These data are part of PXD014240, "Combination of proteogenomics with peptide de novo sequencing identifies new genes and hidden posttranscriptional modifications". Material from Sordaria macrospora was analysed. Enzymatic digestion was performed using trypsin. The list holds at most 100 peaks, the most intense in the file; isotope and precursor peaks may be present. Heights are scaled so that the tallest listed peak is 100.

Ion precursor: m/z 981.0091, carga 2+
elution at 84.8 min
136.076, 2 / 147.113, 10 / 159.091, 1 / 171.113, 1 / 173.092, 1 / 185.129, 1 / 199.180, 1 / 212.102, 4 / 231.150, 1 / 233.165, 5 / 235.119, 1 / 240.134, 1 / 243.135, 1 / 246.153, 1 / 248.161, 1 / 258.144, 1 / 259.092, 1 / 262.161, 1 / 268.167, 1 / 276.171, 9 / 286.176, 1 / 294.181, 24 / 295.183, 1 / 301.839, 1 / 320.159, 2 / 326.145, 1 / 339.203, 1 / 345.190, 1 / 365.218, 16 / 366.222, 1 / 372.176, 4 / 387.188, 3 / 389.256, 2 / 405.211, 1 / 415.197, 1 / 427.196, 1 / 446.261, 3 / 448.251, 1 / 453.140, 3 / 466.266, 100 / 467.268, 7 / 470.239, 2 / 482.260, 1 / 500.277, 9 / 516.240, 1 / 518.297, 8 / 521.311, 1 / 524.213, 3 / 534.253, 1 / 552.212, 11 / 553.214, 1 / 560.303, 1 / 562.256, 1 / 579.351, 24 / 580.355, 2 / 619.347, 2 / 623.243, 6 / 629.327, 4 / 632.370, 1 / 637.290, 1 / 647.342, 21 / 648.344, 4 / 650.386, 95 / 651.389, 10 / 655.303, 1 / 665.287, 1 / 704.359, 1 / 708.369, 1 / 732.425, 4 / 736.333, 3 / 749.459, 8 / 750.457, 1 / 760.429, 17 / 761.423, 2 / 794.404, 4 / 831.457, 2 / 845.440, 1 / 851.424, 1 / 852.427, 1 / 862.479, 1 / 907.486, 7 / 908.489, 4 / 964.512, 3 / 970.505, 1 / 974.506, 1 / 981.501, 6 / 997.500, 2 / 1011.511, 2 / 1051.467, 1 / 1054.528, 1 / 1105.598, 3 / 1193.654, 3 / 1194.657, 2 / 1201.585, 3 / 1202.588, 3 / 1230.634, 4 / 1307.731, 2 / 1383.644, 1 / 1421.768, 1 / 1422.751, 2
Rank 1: IFKEEIFGPC(triox)VAITAFK [probable]
Elemental formula: C92H141N19O26S
Precursor mass error: +1.1 ppm
Matched intensity: 79%
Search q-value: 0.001
From protein: aldehyde dehydrogenase (NAD(+)) (SMACR_06449, A0A8S8ZH80)
Taxon: Sordaria macrospora
Fragment assignments: 466.266 = y4, 650.386 = y6, 579.351 = y5, 294.181 = y2, 647.342 = b5, 760.429 = b6, 365.218 = y3, 147.113 = y1, 651.389 = y6 13C, 276.171 = y2-H2O, 518.297 = b4, 749.459 = y7, 467.268 = y4 13C, 907.486 = b7, 233.165 = a2, 372.176 = internal EEI, 908.489 = b7 13C, 629.327 = b5-H2O, 648.344 = b5 13C, 732.425 = y7-NH3, 387.188 = internal KEE, 1202.588 = y11 13C, 1201.585 = y11, 453.140 = internal FGPC(triox), 964.512 = b8, 389.256 = b3, 997.500 = y9, 619.347 = a5, 580.355 = y5 13C, 320.159 = internal TAF, 534.253 = internal FKEE, 632.370 = y6-H2O, 268.167 = internal AIT-H2O, 258.144 = internal KE, 240.134 = internal KE-H2O, 286.176 = internal AIT, 750.457 = y7 13C, 1054.528 = y10, 173.092 = internal TA, 405.211 = internal FKE, 171.113 = internal VA, 366.222 = y3 13C, 185.129 = internal AI, 448.251 = y4-H2O, 243.135 = internal EI, 259.092 = internal EE, 295.183 = y2 13C